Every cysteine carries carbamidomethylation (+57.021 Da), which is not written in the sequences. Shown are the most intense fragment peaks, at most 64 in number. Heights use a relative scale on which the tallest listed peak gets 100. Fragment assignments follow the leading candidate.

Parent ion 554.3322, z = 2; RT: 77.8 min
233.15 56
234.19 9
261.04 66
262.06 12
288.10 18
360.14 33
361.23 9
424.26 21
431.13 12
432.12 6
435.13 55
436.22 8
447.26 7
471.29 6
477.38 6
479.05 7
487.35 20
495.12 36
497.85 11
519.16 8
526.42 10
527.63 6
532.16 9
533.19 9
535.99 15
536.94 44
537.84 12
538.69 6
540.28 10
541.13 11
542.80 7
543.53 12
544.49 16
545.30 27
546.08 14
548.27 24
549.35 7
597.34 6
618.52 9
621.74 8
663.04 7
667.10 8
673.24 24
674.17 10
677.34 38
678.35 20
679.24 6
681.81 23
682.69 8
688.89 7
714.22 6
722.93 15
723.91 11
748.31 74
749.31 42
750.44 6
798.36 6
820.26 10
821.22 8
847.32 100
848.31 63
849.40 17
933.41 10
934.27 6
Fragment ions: 288.10 (y2 +LR); 435.13 (y3 +F); 548.27 (y4 +L); 677.34 (y5 +E); 748.31 (y6 +A); 847.32 (y7 +V); 424.26 (y7^2); 497.85 (y8^2 +F); 261.04 (b2 +LF); 360.14 (b3 +V); 431.13 (b4 +A); 673.24 (b6 +EL); 820.26 (b7 +F); 933.41 (b8 +L); 233.15 (a2); 545.30 (p-18^2); 361.23 (b3 M+1); 436.22 (y3 M+1); 549.35 (y4 M+1); 674.17 (b6 M+1); 678.35 (y5 M+1); 749.31 (y6 M+1); 848.31 (y7 M+1); 934.27 (b8 M+1)
Leading candidate: LFVAELFLR (confidence 99%)
Modified residues: none | Elemental formula: C55H86N12O12 | Mass error: +0.9 ppm | Bonds covered: 8 of 8 | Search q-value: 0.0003 | Observed mass: 1106.650 Da

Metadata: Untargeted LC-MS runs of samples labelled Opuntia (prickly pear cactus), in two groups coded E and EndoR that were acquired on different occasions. The digest was prepared with trypsin. The fragments were produced by CID. MS2 resolution: low (0.5 m/z tolerance).